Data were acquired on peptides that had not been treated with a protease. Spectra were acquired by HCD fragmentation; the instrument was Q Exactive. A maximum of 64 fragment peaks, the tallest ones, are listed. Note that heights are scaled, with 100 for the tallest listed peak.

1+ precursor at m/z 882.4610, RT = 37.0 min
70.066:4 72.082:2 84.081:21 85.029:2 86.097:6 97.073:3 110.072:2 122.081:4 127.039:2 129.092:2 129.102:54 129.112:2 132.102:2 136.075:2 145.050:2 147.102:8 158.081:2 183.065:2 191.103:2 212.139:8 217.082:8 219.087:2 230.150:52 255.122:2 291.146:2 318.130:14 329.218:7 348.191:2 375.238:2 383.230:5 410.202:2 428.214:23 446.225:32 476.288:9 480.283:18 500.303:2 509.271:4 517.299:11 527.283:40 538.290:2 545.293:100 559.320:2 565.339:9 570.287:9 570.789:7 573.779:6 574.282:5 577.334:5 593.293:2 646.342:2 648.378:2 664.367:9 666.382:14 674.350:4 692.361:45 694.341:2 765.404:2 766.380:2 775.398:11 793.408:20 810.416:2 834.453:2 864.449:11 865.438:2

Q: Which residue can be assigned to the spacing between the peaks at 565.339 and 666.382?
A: The separation is 101.043, consistent with threonine (T) at residue mass 101.048.

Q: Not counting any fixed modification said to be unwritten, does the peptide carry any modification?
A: Modifications to report: none.

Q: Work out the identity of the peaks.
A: 72.082 -> imm V | 84.081 -> imm K-17 | 191.103 -> y2 | 212.139 -> int TK-18 | 217.082 -> b2 | 230.150 -> int TK | 318.130 -> b3 | 329.218 -> int TKV | 348.191 -> int VFT | 375.238 -> int KVF | 428.214 -> b4-18 | 446.225 -> b4 | 476.288 -> int TKVF | 517.299 -> a5 | 527.283 -> b5-18 | 545.293 -> b5 | 565.339 -> y5 | 664.367 -> a6 | 666.382 -> y6 | 674.350 -> b6-18 | 692.361 -> b6 | 775.398 -> b7-18 | 793.408 -> b7 | 864.449 -> p-18 | 865.438 -> p-17

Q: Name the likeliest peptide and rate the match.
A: {"SETKVFTA": 0.99}

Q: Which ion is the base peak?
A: The ion b5 gives the peak at m/z 545.293; it corresponds to the first 5 residues (SETKV), charge 1+.